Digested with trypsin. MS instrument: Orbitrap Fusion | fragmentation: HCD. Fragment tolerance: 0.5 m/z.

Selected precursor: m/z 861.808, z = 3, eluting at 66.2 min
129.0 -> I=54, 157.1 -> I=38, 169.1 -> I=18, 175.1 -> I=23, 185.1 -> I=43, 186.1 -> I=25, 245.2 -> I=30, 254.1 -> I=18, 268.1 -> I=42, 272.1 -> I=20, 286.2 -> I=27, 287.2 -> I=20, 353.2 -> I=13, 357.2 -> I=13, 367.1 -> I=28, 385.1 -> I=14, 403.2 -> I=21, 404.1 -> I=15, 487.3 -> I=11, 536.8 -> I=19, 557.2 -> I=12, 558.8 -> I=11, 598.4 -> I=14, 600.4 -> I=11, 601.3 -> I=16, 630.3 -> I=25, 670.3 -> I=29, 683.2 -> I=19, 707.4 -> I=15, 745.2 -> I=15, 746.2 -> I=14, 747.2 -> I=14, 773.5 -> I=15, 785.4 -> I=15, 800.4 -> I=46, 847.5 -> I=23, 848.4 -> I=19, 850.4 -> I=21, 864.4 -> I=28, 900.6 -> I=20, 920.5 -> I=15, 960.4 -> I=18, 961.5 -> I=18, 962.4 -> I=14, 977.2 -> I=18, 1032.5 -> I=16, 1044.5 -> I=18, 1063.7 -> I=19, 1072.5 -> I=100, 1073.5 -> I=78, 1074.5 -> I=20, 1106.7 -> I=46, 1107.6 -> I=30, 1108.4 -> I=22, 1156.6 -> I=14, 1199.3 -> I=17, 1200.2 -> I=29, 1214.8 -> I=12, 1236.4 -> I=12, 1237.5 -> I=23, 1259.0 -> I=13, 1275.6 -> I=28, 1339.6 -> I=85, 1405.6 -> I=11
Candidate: AISVGDKIVGVGQTGKPMVDVIGWR via the M+1 peak
Reliability: fairly high, 85%
Alternatives: anything else (very low, 15%)
Modifications: none
Molecular formula: C115H192N32O33S
Calculated monoisotopic mass: 2581.4050 Da
Stretches of unproven order: A1-I2, G5-V9, G10-K16, P17-V19, V21-W24
Fragment annotation: {"175.1": "y1", "630.3": "y5", "745.2": "y6", "1072.5": "y9", "850.4": "y16^2", "1106.7": "y21^2", "1156.6": "y22^2", "800.4": "y23^3", "185.1": "b2", "272.1": "b3", "977.2": "b20^2", "254.1": "b3-H2O", "353.2": "b4-H2O", "157.1": "a2 or y1-H2O", "536.8": "y9^2 or b17^3", "1073.5": "y9 13C"}